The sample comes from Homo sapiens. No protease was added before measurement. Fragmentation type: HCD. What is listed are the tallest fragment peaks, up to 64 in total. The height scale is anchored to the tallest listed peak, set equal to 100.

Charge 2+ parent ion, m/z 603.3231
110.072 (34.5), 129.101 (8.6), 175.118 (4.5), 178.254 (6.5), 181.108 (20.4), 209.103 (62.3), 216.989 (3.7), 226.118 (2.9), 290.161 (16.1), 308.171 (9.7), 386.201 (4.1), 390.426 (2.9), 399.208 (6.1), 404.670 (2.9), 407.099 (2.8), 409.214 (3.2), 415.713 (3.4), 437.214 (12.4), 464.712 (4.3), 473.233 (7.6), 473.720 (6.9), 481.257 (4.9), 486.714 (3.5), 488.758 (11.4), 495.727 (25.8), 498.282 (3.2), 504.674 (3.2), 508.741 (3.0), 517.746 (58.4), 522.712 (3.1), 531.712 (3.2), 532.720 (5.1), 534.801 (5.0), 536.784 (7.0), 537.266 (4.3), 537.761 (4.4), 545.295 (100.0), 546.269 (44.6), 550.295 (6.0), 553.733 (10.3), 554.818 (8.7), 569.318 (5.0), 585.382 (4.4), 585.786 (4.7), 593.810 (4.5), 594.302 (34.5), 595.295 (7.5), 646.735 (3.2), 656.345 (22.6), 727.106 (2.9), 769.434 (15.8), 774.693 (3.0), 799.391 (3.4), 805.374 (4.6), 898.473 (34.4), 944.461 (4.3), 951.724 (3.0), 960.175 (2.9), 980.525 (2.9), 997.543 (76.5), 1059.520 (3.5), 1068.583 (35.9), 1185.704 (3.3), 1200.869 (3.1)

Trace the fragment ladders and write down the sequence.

The precursor ion (m/z 603.3231, charge 2+) has a neutral mass of 1204.632 Da.

y series | from C-terminus | start H2O + H+ (19.018):
y1 175.118: +156.100 = R
y3 399.208: +224.090 = a gap that fits H + S (order open)
y4 498.282: +99.074 = V
y5 569.318: +71.036 = A
y6 656.345: +87.027 = S
y7 769.434: +113.089 = L/I
y8 898.473: +129.039 = E
y9 997.543: +99.070 = V
y10 1068.583: +71.040 = A
Remainder from the last y ion to MH+: 137.06 = H

b ladder, read from the N-terminal end, beginning with a proton (1.007):
b2 209.103: +208.096 = a gap that fits A + H (order open)
b3 308.171: +99.068 = V
b4 437.214: +129.043 = E
b5 550.295: +113.081 = L/I

So far the sequence reads HAVELSAV[224.090 Da]R, with masses in place of the unread parts. Each L may be isoleucine.

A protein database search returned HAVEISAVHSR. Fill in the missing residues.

224.090: HS, 224.091 by calculation
Calculated mass 1204.631 Da; observed 1204.632 Da.

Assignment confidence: very strong, 99%
Peak labels: 175.118: y_1, 399.208: y_3, 498.282: y_4, 569.318: y_5, 656.345: y_6, 769.434: y_7, 898.473: y_8, 997.543: y_9, 1068.583: y_10, 534.801: y_10++, 209.103: b_2, 308.171: b_3, 437.214: b_4, 550.295: b_5, 481.257: y_4-NH3, 980.525: y_9-NH3, 290.161: b_3-H2O, 181.108: a_2, 110.072: imm(H)